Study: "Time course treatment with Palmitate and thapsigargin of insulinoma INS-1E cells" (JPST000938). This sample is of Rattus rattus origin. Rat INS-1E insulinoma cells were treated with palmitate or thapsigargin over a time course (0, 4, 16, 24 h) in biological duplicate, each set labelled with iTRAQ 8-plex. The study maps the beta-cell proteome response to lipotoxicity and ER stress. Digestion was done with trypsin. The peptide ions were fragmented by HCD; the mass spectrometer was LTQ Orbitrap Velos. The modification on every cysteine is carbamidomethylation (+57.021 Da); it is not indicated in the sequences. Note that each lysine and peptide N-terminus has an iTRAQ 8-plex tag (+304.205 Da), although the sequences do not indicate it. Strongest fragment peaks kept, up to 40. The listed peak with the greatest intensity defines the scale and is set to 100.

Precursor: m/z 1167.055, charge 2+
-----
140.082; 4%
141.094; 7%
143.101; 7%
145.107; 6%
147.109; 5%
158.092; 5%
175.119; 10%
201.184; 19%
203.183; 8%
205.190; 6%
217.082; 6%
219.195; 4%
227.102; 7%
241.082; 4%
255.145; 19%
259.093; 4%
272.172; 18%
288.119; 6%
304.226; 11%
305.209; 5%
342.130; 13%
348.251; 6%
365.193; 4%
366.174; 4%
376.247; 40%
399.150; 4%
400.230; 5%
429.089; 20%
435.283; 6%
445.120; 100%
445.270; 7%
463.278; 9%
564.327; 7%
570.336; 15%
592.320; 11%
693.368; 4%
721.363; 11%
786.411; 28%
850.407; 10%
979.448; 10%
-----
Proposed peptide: ASEEEEIGGPEDSEAVQPR
Reliability: secure, 99%
PTMs: only the fixed ones
Elemental formula: C89[13C]7H153N26[15N]O40
Calculated monoisotopic mass: 2332.0973 Da
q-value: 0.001
Fragment ions:
158.092 → y1-NH3
175.119 → y1
217.082 → internal SE
227.102 → internal PE
241.082 → internal EE-H2O
255.145 → y2-NH3
259.093 → internal EE
272.172 → y2
288.119 → internal SEA
305.209 → whole tag
342.130 → internal PED
348.251 → a1
376.247 → b1
399.150 → internal GPED
400.230 → y3
435.283 → a2
445.270 → b2-H2O
463.278 → b2
564.327 → a3
570.336 → y5
592.320 → b3
693.368 → a4
721.363 → b4
786.411 → y7
850.407 → b5
979.448 → b6